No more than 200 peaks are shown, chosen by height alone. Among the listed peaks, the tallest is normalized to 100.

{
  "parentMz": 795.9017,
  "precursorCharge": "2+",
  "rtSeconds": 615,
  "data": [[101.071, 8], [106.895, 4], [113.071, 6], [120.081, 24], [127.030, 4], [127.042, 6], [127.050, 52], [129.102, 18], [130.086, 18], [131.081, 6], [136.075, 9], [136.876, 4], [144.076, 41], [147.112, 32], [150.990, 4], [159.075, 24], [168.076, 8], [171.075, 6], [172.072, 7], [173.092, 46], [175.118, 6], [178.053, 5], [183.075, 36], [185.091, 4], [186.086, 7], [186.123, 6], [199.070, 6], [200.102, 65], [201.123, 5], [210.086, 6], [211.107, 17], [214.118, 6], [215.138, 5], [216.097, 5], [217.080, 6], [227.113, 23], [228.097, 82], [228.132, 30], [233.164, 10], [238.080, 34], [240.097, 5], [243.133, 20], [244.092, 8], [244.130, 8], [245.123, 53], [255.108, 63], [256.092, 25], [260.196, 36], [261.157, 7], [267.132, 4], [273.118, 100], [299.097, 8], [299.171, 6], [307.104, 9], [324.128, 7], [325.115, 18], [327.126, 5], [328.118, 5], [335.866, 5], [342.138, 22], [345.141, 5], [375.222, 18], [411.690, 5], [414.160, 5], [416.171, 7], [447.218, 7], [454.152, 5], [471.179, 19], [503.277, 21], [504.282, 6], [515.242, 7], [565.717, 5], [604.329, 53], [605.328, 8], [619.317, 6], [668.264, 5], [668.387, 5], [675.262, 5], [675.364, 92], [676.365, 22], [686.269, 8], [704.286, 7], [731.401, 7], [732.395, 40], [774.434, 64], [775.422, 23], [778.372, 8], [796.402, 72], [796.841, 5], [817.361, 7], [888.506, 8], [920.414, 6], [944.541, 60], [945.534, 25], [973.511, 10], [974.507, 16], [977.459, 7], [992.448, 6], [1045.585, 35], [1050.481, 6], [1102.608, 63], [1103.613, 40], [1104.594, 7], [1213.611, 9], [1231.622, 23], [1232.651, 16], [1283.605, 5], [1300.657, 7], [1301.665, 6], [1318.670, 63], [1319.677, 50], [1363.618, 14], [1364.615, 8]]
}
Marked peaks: y1 147.11, y2 260.20, y3 375.22, y4 503.28, y5 604.33, y6 675.36, y7 774.43, y9 944.54, y10 1045.59, y11 1102.61, y13 1318.67, b1 172.07, b2 273.12, b7 704.29, b8 817.36, y1-H2O 129.10, y1-NH3 130.09, y13-H2O 1300.66, b2-H2O 255.11, b2-NH3 256.09, b3-H2O 342.14, b4-H2O 471.18, b7-H2O 686.27, a1 144.08, a2 245.12, internal GT-CO 131.08, internal GT 159.08, internal AT 173.09, internal SE-H2O 199.07, internal GTG 216.10, internal SE 217.08, internal QD 244.09, internal TQD-H2O 327.13, internal TQD 345.14, imm Q 101.07, y4 M+1 504.28, y5 M+1 605.33, y6 M+1 676.37, y11 M+1 1103.61, y13-H2O M+1 1301.67, y13 M+1 1319.68
Ranked matches:
* (cam)-NTSEGTGLVATQDIK - medium
Precursor neutral mass: 1589.789 Da

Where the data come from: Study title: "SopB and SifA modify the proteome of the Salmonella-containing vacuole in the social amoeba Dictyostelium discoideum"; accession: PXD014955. Species listed for the study: Dictyostelium discoideum and Salmonella enterica subsp. enterica serovar Typhimurium str. 14028S. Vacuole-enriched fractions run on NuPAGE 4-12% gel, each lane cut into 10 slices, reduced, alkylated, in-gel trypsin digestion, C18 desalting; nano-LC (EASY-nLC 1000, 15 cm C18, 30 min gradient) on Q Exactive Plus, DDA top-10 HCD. Conditions of this sample: fraction: gel slice 4. Cleavage enzyme: trypsin. Fragmented using HCD.